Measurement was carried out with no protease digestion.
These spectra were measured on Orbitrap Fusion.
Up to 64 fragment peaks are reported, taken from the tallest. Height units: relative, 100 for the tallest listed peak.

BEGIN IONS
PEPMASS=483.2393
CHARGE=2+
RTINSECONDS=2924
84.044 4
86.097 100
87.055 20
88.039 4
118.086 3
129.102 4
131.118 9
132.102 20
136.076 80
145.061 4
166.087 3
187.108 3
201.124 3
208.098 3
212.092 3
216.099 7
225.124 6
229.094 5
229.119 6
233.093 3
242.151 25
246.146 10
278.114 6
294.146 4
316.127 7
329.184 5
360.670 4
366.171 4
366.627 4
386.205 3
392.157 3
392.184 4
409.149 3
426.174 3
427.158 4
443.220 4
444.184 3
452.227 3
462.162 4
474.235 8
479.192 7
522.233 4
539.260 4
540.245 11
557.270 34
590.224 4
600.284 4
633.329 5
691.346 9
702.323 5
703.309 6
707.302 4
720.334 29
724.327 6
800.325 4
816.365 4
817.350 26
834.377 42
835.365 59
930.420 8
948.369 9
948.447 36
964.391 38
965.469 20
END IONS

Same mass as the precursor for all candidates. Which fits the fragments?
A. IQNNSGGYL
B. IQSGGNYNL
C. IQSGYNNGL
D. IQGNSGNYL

IQSGGNYNL, listed as B. Looking at matched b and y ions, we get 5 for A, 9 for B, 6 for C and 5 for D.

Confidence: 0.99
What each peak is:
* 84.044 = immonium Q-NH3
* 86.097 = immonium L/I
* 87.055 = immonium N
* 132.102 = y1
* 136.076 = immonium Y
* 145.061 = int. SG
* 216.099 = int. QS
* 225.124 = b2-NH3
* 229.094 = int. GGN
* 229.119 = y2-NH3
* 242.151 = b2
* 246.146 = y2
* 278.114 = int. NY
* 316.127 = int. SGGN
* 329.184 = b3
* 386.205 = b4
* 392.157 = int. NYN
* 392.184 = y3-NH3
* 474.235 = precursor-H2O++
* 539.260 = b6-H2O
* 540.245 = b6-NH3
* 557.270 = b6
* 702.323 = b7-H2O
* 703.309 = b7-NH3
* 707.302 = y7-NH3
* 720.334 = b7
* 724.327 = y7
* 816.365 = b8-H2O
* 817.350 = b8-NH3
* 834.377 = b8
* 835.365 = y8-NH3
* 965.469 = precursor